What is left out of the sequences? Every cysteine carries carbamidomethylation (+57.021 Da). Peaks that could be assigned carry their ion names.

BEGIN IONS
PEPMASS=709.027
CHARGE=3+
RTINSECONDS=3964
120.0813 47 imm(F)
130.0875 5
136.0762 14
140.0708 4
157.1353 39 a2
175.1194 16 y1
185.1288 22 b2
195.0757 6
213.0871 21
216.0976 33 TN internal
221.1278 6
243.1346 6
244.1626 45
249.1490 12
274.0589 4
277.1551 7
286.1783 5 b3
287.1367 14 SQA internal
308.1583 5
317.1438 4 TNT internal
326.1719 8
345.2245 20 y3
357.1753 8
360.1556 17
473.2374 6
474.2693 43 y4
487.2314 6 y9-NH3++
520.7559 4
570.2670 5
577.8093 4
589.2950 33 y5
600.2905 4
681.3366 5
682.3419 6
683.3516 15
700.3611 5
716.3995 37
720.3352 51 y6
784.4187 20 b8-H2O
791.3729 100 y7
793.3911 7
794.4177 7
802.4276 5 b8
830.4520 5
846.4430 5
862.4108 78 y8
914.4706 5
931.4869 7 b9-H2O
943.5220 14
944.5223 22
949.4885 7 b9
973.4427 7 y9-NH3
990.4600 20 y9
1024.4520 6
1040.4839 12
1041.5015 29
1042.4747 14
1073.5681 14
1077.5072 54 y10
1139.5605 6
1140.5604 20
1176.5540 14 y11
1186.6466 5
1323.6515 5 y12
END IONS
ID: ALTNTSITFVSQAAMDEGLR
Confidence: 99%
Formula: C90H149N25O32S
Backbone bonds with an ion: 13 of 19
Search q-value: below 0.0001
Species: Brucella abortus
Neutral mass: 2124.059 Da

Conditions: organism=Brucella abortus. Cells were washed, sonicated in lysis buffer, then proteins were reduced, alkylated and trypsin-digested in solution. Nano-LC C18, 195 min gradient, Q Exactive HF, data-dependent top-15 HCD, label-free quantification with Proteome Discoverer/SEQUEST. Recorded for this sample: strain: 104-M; material: cells. Digest: trypsin.